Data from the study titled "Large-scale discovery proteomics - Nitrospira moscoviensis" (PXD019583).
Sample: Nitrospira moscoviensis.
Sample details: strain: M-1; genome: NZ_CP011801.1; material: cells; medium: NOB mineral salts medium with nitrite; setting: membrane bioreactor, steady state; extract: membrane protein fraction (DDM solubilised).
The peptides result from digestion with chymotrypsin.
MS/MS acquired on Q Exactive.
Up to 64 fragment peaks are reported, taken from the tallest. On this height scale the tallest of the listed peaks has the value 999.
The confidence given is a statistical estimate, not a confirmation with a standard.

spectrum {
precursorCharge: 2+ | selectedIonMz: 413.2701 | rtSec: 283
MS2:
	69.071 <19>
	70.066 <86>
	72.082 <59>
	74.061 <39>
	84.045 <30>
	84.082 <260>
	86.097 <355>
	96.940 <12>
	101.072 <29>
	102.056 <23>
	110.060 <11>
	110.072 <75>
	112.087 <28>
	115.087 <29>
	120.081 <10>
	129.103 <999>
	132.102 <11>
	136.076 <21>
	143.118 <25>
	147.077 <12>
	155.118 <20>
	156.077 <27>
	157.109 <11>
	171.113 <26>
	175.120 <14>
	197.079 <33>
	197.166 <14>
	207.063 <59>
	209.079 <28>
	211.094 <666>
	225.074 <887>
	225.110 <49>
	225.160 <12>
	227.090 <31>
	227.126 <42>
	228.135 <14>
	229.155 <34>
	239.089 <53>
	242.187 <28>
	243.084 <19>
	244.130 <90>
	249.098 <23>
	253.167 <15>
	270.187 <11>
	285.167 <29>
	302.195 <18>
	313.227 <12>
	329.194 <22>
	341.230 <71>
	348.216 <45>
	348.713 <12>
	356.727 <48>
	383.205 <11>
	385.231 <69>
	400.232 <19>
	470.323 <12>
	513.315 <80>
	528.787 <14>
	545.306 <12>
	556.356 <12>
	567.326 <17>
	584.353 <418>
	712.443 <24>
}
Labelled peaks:
584.353	y5
86.097	Imm-L/I
84.082	Imm-K-17
244.130	y2
70.066	Imm-P
513.315	y4
341.230	int ALR
356.727	y6^2+
348.216	y6-17^2+
84.045	Imm-Q-17
101.072	Imm-Q
112.087	Imm-R-17
242.187	b2
712.443	y6
400.232	y3
567.326	y5-17
225.160	b2-17
147.077	y1
313.227	b3
383.205	y3-17
Putative peptide: IKALRPQ, probability 99%
Calculated mass: 824.5232 Da
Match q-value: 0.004
Source protein: Putative Outer membrane protein, OmpA/MotB family (NITMOv2_0198, A0A0K2G6R5)
Location: 277-283
Taxon: Nitrospira moscoviensis
Observed mass: 824.526 Da